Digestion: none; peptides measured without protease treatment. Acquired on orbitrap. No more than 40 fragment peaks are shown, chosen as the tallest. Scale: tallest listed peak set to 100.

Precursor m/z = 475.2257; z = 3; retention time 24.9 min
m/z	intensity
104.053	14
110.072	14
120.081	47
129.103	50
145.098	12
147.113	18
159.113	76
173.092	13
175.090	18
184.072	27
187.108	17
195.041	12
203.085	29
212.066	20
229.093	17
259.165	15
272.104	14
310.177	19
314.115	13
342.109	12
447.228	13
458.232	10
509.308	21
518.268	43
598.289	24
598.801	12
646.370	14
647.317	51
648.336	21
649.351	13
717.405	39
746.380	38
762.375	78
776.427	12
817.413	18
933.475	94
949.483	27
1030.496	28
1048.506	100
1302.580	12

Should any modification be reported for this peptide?
None.

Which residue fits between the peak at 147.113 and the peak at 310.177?
A gap of 163.064 fits tyrosine (Y), residue mass 163.063.

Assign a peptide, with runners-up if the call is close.
NNFDSEAHAKYK (secure)

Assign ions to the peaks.
110.072  imm H
120.081  imm F
129.103  y1-H2O
147.113  y1
212.066  b2-NH3
229.093  b2
310.177  y2
509.308  y4
598.289  y10 2+
646.370  y5
717.405  y6
933.475  y8
1030.496  y9-H2O
1048.506  y9